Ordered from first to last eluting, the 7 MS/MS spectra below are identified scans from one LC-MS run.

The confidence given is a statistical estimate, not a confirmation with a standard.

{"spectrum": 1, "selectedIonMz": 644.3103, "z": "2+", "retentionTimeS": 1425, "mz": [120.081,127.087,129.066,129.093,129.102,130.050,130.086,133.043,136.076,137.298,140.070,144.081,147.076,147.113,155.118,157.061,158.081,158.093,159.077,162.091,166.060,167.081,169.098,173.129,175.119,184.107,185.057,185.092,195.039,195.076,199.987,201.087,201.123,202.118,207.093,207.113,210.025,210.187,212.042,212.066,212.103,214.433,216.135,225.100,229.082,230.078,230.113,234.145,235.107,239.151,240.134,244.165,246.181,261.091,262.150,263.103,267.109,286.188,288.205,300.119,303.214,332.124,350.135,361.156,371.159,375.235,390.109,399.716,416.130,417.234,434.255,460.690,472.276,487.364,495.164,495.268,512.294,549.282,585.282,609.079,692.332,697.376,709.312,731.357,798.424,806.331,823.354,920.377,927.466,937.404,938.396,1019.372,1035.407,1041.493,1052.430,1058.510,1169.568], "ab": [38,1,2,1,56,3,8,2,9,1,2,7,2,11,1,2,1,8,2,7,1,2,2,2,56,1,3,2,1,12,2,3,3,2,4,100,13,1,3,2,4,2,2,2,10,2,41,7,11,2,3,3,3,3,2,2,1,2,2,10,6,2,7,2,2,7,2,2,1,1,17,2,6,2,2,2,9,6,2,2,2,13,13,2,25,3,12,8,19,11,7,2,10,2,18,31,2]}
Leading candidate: TQMETGQHSIR
Conf.: 99%
Competing matches: none found
Modifications: none | Calculated monoisotopic mass: 1286.6037 Da | Precursor mass error: +1.8 ppm | Source protein: DNA-damage-inducible protein J, putative (TDE_1573, Q73MD5) | Observed mass: 1286.606 Da | Residues whose order the peaks leave open: T1-Q2, G6-Q7
Annotated peaks: y1-NH3 (158.093) | y1 (175.119) | a2 (202.118) | b2-H2O (212.103) | b2 (230.113) | y2 (288.205) | b3 (361.156) | y3 (375.235) | y7++ (399.716) | y4-NH3 (495.268) | y4 (512.294) | y6 (697.376) | y7 (798.424) | y8 (927.466) | y9 (1058.510)
Probably co-isolated: SFDNNC(cam)DMKR (2+), giving b2 (235.107) | y2 (303.214) | b3 (350.135) | y3 (434.255) | y4 (549.282) | y5 (709.312) | y6 (823.354) | y7 (937.404) | y8 (1052.430)

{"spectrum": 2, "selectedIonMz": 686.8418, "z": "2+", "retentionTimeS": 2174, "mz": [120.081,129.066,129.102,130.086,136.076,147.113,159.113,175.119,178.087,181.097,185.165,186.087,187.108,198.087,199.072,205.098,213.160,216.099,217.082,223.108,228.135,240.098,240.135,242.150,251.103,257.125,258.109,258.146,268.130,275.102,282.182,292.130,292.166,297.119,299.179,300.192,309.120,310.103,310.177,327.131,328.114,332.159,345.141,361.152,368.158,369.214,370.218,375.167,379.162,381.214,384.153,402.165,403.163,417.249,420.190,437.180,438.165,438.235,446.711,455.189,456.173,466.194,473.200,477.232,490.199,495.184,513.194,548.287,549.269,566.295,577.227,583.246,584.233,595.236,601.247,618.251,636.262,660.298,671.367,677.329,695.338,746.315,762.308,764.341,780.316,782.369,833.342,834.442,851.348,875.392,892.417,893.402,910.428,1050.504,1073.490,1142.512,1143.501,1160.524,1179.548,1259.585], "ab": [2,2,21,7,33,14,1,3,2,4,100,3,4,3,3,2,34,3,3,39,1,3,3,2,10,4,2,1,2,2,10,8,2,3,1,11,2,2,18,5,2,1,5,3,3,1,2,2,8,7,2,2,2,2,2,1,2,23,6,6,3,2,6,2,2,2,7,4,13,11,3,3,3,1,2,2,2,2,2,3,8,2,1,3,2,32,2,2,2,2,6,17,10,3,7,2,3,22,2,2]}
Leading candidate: LVSYQSEQGAYK
Conf.: 99%
Competing matches: none found
Modifications: none | Calculated monoisotopic mass: 1371.6670 Da | Precursor mass error: +1.5 ppm | Source protein: Peptide ABC transporter, periplasmic peptide-binding protein, putative (TDE_2629, Q73JE6) | Observed mass: 1371.669 Da | Residues whose order the peaks leave open: none
Annotated peaks: GA internal (129.066) | y1-H2O (129.102) | y1-NH3 (130.086) | Y immonium (136.076) | y1 (147.113) | VS-CO internal (159.113) | a2 (185.165) | QG internal (186.087) | VS internal (187.108) | QS-H2O internal (198.087) | SE-H2O internal (199.072) | b2 (213.160) | QS internal (216.099) | SE internal (217.082) | SY-CO internal (223.108) | EQ-H2O internal (240.098) | SY internal (251.103) | QGA internal (257.125) | EQ internal (258.109) | b3-H2O (282.182) | YQ internal (292.130) | y2-H2O (292.166) | b3 (300.192) | y2 (310.177) | QSE-H2O internal (327.131) | QSE internal (345.141) | SYQ-H2O internal (361.152) | SYQ internal (379.162) | y3 (381.214) | SEQG internal (402.165) | QGAY internal (420.190) | y4 (438.235) | y8-H2O++ (446.711) | SYQS internal (466.194) | QSEQ internal (473.200) | y5-NH3 (549.269) | y5 (566.295) | y6-H2O (677.329) | y6 (695.338) | y7 (782.369) | y8-H2O (892.417) | y8-NH3 (893.402) | y8 (910.428) | y9 (1073.490) | y10-H2O (1142.512) | y10-NH3 (1143.501) | y10 (1160.524) | y11 (1259.585)

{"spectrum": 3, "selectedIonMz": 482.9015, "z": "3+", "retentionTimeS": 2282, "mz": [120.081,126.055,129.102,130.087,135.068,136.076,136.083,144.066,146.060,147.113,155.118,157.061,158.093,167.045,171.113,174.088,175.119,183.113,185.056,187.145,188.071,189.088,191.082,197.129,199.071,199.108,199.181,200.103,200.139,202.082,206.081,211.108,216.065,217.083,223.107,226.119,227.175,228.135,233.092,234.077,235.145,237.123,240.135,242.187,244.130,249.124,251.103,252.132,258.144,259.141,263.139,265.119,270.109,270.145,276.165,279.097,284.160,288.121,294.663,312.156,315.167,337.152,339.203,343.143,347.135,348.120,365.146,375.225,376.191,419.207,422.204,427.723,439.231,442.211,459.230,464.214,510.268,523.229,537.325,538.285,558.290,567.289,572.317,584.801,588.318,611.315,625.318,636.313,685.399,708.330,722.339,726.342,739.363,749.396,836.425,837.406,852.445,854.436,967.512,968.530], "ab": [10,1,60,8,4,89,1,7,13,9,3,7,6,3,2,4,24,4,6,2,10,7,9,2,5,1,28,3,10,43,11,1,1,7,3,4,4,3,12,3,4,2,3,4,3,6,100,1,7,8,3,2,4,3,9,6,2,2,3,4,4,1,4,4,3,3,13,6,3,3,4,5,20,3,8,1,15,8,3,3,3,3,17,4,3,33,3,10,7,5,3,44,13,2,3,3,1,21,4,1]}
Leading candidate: DYSNLKDTAYTR
Conf.: 99%
Competing matches: none found
Modifications: none | Calculated monoisotopic mass: 1445.6787 Da | Precursor mass error: +2.8 ppm | Source protein: Lipoprotein (TDE_0803, Q73PJ6) | Observed mass: 1445.683 Da | Residues whose order the peaks leave open: D1-Y2, S3-N4
Annotated peaks: Y immonium (136.076) | y1-NH3 (158.093) | SN-CO internal (174.088) | y1 (175.119) | DT-CO internal (189.088) | DT-H2O internal (199.071) | NL-CO internal (200.139) | SN internal (202.082) | DT internal (217.083) | NL internal (228.135) | YT-CO internal (237.123) | LK internal (242.187) | KD internal (244.130) | a2 (251.103) | y2-NH3 (259.141) | YT internal (265.119) | DTA-H2O internal (270.109) | y2 (276.165) | b2 (279.097) | DTA internal (288.121) | SNL internal (315.167) | YSN-H2O internal (347.135) | b3-H2O (348.120) | YSN internal (365.146) | y7-NH3++ (419.207) | y3-NH3 (422.204) | y7++ (427.723) | y3 (439.231) | y4 (510.268) | y10++ (584.801) | y5 (611.315) | y6-H2O (708.330) | y6 (726.342) | y7-H2O (836.425) | y7-NH3 (837.406) | y7 (854.436) | y8 (967.512)

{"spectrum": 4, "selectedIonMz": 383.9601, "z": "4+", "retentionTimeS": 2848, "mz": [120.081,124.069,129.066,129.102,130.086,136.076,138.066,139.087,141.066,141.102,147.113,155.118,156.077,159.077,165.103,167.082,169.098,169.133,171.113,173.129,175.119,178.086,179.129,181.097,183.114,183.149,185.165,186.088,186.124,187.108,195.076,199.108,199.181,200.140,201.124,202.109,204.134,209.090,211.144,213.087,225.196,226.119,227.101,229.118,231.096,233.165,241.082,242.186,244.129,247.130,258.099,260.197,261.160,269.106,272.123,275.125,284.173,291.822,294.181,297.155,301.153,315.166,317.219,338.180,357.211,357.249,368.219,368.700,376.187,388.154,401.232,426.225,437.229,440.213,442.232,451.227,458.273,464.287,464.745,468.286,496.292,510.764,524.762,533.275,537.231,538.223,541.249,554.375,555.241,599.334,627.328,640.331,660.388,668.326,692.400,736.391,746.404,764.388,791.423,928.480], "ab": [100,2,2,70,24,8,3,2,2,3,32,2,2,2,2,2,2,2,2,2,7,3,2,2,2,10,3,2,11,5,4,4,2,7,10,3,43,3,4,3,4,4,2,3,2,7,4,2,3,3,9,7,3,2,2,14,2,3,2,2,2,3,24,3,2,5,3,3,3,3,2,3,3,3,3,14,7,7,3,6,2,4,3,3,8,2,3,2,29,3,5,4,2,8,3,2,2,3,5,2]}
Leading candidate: HHMLRPEFQPLK
Conf.: 99%
Competing matches: none found
Modifications: none | Calculated monoisotopic mass: 1531.8082 Da | Precursor mass error: +2.0 ppm | Source protein: Carboxylesterase family protein (TDE_0521, Q73QC2) | Observed mass: 1531.811 Da | Residues whose order the peaks leave open: M3-R5, P6-E7
Annotated peaks: F immonium (120.081) | y1-H2O (129.102) | y1-NH3 (130.086) | b2++ (138.066) | y1 (147.113) | y3++ (179.129) | y2-H2O (242.186) | a2 (247.130) | y2 (260.197) | b2 (275.125) | b7+++ (301.153) | b5++ (338.180) | y3 (357.249) | b3-H2O (388.154) | MLR internal (401.232) | b7++ (451.227) | y4-NH3 (468.286) | LRPE internal (496.292) | b8++ (524.762)

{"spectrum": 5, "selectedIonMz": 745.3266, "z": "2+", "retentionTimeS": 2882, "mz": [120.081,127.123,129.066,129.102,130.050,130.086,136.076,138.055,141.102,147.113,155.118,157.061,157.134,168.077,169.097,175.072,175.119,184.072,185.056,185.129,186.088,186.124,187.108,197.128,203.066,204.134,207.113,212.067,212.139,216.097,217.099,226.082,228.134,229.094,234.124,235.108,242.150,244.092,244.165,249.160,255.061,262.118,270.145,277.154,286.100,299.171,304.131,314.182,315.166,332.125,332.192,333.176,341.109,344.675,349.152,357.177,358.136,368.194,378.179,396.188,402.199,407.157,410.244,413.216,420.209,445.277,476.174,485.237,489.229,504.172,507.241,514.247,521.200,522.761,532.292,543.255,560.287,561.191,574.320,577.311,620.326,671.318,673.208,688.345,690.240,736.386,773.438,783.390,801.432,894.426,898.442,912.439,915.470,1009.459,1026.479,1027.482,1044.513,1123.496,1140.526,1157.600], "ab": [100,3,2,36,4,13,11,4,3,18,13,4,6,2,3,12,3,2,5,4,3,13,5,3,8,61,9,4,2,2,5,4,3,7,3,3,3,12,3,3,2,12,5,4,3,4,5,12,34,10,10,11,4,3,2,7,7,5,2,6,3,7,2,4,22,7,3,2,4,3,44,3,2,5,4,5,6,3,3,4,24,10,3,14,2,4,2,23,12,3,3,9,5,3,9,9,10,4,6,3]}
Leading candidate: DSFNNEYLSSEGK
Conf.: 99%
Competing matches: none found
Modifications: none | Calculated monoisotopic mass: 1488.6369 Da | Precursor mass error: +1.2 ppm | Source protein: Phosphoribosylformylglycinamidine synthase subunit PurL (purL, Q73N76) | Observed mass: 1488.639 Da | Residues whose order the peaks leave open: D1-S2
Annotated peaks: F immonium (120.081) | y1-H2O (129.102) | y1-NH3 (130.086) | Y immonium (136.076) | y1 (147.113) | a2 (175.072) | b2-H2O (185.056) | y2-H2O (186.124) | y2-NH3 (187.108) | b2 (203.066) | y2 (204.134) | SF-CO internal (207.113) | NE-CO internal (216.097) | SF-H2O internal (217.099) | NE-H2O internal (226.082) | NN internal (229.094) | FN-CO internal (234.124) | SF internal (235.108) | NE internal (244.092) | YL-CO internal (249.160) | FN internal (262.118) | YL internal (277.154) | y3-H2O (315.166) | b3-H2O (332.125) | y3 (333.176) | SFN internal (349.152) | NNE internal (358.136) | y4-H2O (402.199) | NEY internal (407.157) | y4 (420.209) | y5-H2O (489.229) | y5 (507.241) | NNEY internal (521.200) | b5-NH3 (561.191) | y6 (620.326) | b6-NH3 (690.240) | y7 (783.390) | y8-H2O (894.426) | y8 (912.439) | y9 (1026.479) | y9 M+1 (1027.482) | y10-NH3 (1123.496) | y10 (1140.526)

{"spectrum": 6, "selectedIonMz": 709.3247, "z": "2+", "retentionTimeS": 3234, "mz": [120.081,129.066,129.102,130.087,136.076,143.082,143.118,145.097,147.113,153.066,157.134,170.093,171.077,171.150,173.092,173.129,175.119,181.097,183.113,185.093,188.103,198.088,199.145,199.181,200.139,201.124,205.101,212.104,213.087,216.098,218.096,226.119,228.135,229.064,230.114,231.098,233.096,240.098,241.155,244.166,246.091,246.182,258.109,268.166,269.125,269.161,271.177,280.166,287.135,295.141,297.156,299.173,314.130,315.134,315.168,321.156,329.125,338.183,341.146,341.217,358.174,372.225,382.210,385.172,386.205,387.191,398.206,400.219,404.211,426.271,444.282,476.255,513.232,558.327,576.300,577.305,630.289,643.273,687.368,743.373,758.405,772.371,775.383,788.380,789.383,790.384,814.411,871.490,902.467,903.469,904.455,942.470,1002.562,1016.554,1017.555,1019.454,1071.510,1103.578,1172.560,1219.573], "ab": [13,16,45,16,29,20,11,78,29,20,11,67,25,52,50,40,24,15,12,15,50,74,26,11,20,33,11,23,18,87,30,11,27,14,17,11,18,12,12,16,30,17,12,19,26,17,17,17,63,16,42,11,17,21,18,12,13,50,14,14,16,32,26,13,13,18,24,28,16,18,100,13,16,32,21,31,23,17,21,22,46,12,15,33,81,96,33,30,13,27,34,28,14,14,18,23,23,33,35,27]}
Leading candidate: NMTEQALYEYR
Conf.: 90%
Competing matches: none found
Modifications: none | Calculated monoisotopic mass: 1416.6344 Da | Precursor mass error: +0.3 ppm | Source protein: TPR domain protein (TDE_1244, Q73NB1) | Observed mass: 1416.635 Da | Residues whose order the peaks leave open: N1-M2, Y8-E9
Annotated peaks: Y immonium (136.076) | y1 (175.119) | a2 (218.096) | b2-NH3 (229.064) | b2 (246.091) | y2-NH3 (321.156) | b3-H2O (329.125) | y2 (338.183) | y4 (630.289) | y5 (743.373) | y6 (814.411) | y7 (942.470) | y8 (1071.510) | y9 (1172.560)

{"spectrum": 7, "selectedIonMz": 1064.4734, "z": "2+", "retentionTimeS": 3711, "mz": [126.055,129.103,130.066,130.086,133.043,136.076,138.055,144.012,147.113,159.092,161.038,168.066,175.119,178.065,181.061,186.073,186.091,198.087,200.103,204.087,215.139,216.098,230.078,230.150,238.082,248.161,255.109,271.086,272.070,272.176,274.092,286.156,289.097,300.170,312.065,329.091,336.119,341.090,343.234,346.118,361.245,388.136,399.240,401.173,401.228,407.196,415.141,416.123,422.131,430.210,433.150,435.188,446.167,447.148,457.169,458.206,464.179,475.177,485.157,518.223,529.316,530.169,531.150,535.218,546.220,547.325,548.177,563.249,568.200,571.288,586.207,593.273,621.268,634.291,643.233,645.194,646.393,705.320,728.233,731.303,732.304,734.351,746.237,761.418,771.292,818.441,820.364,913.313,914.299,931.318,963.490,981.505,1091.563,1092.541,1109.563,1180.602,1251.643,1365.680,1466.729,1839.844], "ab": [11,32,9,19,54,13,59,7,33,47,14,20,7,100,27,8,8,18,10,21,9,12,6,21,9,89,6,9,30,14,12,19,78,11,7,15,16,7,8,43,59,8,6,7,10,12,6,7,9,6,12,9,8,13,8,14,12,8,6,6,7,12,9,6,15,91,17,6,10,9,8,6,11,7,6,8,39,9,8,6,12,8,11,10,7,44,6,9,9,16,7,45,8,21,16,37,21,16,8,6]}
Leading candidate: C(cam)QGSDNTNAAQYGDVWLTK
Conf.: 99%
Competing matches: none found
Modifications: carbamidomethylation on C1 | Calculated monoisotopic mass: 2126.9327 Da | Precursor mass error: -0.2 ppm | Source protein: Conserved domain protein (TDE_0977, Q73P22) | Observed mass: 2126.932 Da | Residues whose order the peaks leave open: C1-Q2
Annotated peaks: y1-H2O (129.103) | y1-NH3 (130.086) | a1 (133.043) | Y immonium (136.076) | y1 (147.113) | W immonium (159.092) | NT-H2O internal (198.087) | AQ internal (200.103) | LT internal (215.139) | NT internal (216.098) | DN internal (230.078) | y2-H2O (230.150) | y2 (248.161) | b2-H2O (271.086) | b2-NH3 (272.070) | WL-CO internal (272.176) | VW internal (286.156) | b2 (289.097) | WL internal (300.170) | b3-NH3 (329.091) | YGD internal (336.119) | y3-H2O (343.234) | b3 (346.118) | y3 (361.245) | VWL internal (399.240) | b4-H2O (415.141) | b4-NH3 (416.123) | b4 (433.150) | YGDV internal (435.188) | GDVW internal (458.206) | QYGD internal (464.179) | y4-H2O (529.316) | b5-H2O (530.169) | b5-NH3 (531.150) | y4 (547.325) | b5 (548.177) | b6-NH3 (645.194) | y5 (646.393) | b7-NH3 (746.237) | y6 (761.418) | y7 (818.441) | b9-NH3 (931.318) | y8-H2O (963.490) | y8 (981.505) | y9-H2O (1091.563) | y9-NH3 (1092.541) | y9 (1109.563) | y10 (1180.602) | y11 (1251.643) | y12 (1365.680) | y13 (1466.729) | y17 (1839.844)

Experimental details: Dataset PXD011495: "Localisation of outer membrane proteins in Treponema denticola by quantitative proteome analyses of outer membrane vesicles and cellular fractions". The sample was prepared from Treponema denticola ATCC 35405. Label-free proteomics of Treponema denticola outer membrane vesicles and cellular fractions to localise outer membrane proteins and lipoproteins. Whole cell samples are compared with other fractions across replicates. SDS-PAGE for 6 min, in-gel trypsin digestion, Orbitrap (Q Exactive) LC-MS/MS, label-free quantification with MaxQuant. Sample conditions: strain: ATCC 35405. The protein sample was treated with trypsin for digestion. Spectra were acquired by HCD fragmentation; the instrument was Q Exactive.